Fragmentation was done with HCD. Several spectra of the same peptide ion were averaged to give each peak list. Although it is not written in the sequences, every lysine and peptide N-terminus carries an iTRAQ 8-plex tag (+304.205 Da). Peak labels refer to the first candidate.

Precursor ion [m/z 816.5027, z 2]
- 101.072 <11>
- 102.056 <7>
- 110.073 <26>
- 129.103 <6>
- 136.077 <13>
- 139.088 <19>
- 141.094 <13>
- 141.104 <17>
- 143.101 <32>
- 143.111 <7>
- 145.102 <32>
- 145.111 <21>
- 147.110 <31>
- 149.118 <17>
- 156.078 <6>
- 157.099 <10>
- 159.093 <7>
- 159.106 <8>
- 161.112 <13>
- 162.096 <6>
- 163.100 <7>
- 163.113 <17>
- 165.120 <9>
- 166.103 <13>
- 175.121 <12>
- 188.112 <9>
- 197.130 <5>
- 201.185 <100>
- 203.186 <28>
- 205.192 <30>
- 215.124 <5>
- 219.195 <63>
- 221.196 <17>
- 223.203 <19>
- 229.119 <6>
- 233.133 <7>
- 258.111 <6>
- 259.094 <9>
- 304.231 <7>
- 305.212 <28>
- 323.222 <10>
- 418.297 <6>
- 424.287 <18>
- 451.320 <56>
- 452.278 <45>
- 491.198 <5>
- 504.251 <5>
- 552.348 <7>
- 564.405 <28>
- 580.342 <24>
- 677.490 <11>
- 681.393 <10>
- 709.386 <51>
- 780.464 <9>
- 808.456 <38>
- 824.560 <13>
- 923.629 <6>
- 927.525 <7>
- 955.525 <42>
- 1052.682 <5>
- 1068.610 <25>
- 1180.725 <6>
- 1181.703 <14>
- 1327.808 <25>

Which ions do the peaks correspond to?
451.320 = y1; 564.405 = y2; 677.490 = y3; 824.560 = y4; 923.629 = y5; 1052.682 = y6; 1180.725 = y7; 580.342 = b2; 709.386 = b3; 808.456 = b4; 955.525 = b5; 1068.610 = b6; 1181.703 = b7; 424.287 = a1; 552.348 = a2; 681.393 = a3; 780.464 = a4; 927.525 = a5; 504.251 = QEVF internal; 101.072 = Imm-Q; 102.056 = Imm-E; 305.212 = intact tag

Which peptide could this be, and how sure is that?
* FQEVFILK, secure

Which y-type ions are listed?
y1, y2, y3, y4, y5, y6 and y7.

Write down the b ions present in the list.
b2, b3, b4, b5, b6 and b7.